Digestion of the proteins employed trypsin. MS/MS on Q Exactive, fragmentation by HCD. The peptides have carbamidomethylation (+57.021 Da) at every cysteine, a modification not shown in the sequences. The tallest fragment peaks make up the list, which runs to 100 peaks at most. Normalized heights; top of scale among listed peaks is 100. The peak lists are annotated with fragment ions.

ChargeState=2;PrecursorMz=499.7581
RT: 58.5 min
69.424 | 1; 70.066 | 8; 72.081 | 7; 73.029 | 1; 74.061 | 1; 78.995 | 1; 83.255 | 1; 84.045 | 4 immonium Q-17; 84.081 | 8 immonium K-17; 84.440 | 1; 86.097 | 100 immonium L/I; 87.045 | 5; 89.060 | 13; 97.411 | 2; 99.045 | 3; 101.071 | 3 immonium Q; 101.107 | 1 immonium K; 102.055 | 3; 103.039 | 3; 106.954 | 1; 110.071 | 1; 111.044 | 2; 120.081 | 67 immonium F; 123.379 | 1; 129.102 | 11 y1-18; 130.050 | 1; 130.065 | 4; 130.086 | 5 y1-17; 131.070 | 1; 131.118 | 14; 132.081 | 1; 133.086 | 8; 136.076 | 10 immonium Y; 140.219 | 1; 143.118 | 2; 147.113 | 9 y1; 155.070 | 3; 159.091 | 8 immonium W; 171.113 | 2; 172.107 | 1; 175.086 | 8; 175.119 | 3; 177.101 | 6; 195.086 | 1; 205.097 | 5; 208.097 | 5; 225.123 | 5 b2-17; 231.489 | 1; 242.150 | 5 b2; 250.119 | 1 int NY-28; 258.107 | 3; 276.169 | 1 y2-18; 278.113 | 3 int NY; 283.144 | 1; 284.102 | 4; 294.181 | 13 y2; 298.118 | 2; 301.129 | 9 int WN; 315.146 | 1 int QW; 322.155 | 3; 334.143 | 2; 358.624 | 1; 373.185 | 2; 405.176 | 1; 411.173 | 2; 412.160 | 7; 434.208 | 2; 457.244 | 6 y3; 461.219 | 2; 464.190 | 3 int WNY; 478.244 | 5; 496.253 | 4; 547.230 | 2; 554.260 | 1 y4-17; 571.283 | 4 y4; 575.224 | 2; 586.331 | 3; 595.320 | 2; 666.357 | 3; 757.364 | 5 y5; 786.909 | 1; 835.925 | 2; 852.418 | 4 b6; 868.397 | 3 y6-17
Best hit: IQWNYFK
Match probability: 95%
Mods: none
Theoretical neutral mass: 997.5022 Da
Error: -0.5 ppm
Cleavages seen: 5 of 6
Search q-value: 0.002
Measured neutral mass: 997.502 Da